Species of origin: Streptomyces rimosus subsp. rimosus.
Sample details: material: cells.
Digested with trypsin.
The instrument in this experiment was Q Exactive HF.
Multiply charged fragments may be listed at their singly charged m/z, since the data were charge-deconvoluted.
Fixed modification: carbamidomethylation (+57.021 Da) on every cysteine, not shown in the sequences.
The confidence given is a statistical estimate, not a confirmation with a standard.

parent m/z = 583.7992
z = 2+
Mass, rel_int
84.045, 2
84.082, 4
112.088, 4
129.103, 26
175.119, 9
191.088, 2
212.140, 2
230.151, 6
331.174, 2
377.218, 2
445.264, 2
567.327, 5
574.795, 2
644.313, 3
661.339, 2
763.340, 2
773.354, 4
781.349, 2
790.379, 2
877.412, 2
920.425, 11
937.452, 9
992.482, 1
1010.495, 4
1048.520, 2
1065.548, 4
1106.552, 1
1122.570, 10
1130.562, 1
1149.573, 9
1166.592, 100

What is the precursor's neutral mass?
That works out to 1165.584 Da: (m/z − 1.00728) × 2.

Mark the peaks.
y1 +R at 175.119 | y3 +NR at 445.264 | y5 +SE at 661.339 | y5^2 at 331.174 | y6 +E at 790.379 | y7 +F at 937.452 | y8 +K at 1065.548 | b2 +TK at 230.151 | b3 +F at 377.218 | b8 at 992.482 | y5-NH3 at 644.313 | y6-NH3 at 773.354 | y7-NH3 at 920.425 | y8-NH3 at 1048.520 | b2-H2O at 212.140 | precursor-H2O^2 at 574.795 | precursor at 1166.592 | E-H2O immonium at 84.045 | K-NH3 immonium at 84.082 | R-NH3 immonium at 112.088

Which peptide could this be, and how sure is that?
TKFESENRR [very strong, 99%]

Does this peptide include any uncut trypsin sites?
No cut occurred after K2 and R8, so the count is 2.

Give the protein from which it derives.
DNA-directed RNA polymerase subunit beta' (rpoC, A0ABY3Z3N9), residues 1167 to 1175.

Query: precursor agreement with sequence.
Using the theoretical m/z of 583.7993, one obtains an error of -0.1 ppm.

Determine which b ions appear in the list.
b2, b3 and b8.